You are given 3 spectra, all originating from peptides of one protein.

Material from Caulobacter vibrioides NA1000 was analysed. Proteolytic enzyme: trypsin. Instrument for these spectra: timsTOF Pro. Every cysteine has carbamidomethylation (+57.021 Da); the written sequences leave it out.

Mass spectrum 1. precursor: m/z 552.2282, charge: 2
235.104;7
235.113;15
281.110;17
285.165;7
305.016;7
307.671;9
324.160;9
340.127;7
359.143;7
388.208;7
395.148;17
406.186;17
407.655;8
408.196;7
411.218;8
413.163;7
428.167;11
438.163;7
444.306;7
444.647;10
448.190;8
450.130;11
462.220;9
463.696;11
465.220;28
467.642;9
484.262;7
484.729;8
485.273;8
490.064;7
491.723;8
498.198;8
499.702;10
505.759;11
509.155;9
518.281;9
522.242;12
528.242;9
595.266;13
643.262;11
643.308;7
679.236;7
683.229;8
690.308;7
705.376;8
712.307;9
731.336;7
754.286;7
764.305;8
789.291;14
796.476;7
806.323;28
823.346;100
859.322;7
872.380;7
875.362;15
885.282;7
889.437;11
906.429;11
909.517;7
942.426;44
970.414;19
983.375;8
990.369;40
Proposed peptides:
1) NNVHGWDFD (0.98)
Annotation: 281.11 [y2]; 875.36 [y7]; 465.22 [b4]; 522.24 [b5]; 823.35 [b7]; 970.41 [b8]; 448.19 [b4-NH3]; 690.31 [b6-H2O]; 806.32 [b7-NH3]; 408.20 [internal NVHG]

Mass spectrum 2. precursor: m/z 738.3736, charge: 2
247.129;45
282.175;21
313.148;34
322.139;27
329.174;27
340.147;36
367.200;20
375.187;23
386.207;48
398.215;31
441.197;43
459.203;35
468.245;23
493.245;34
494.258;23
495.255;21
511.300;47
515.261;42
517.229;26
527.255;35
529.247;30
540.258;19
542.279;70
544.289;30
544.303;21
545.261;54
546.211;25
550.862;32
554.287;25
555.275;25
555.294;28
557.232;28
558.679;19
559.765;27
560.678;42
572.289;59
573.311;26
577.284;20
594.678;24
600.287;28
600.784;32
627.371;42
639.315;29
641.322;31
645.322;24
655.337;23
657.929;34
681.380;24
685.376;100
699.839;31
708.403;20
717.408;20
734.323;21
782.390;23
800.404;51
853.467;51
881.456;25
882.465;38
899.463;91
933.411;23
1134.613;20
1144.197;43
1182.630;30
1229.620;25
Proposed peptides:
1) EIDTLLDVTTQVE (0.99)
Annotation: 247.13 [y2]; 375.19 [y3]; 577.28 [y5]; 459.20 [b4]; 572.29 [b5]; 685.38 [b6]; 800.40 [b7]; 899.46 [b8]; 1229.62 [b11]; 340.15 [b3-H2O]; 441.20 [b4-H2O]; 554.29 [b5-H2O]; 782.39 [b7-H2O]; 881.46 [b8-H2O]

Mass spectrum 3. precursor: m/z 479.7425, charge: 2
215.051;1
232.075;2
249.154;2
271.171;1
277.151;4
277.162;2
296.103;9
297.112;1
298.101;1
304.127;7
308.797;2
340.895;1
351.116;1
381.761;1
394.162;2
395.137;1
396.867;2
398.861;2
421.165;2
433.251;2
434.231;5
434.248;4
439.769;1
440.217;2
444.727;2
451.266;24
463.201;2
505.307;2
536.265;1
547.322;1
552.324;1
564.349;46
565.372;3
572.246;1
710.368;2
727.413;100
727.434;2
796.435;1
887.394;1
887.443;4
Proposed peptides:
1) ACYIYIR (0.98)
Annotation: 451.27 [y3]; 564.35 [y4]; 727.41 [y5]; 887.44 [y6]; 232.08 [b2]; 395.14 [b3]; 547.32 [y4-NH3]; 440.22 [internal YIY]

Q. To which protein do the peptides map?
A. NADH-quinone oxidoreductase subunit F (nuoF, A0A0H3C9B9).

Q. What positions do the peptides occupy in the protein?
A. ACYIYIR (124-130), NNVHGWDFD (156-164), EIDTLLDVTTQVE (378-390).

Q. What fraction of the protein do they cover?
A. Covered residues: 29/439 (7%).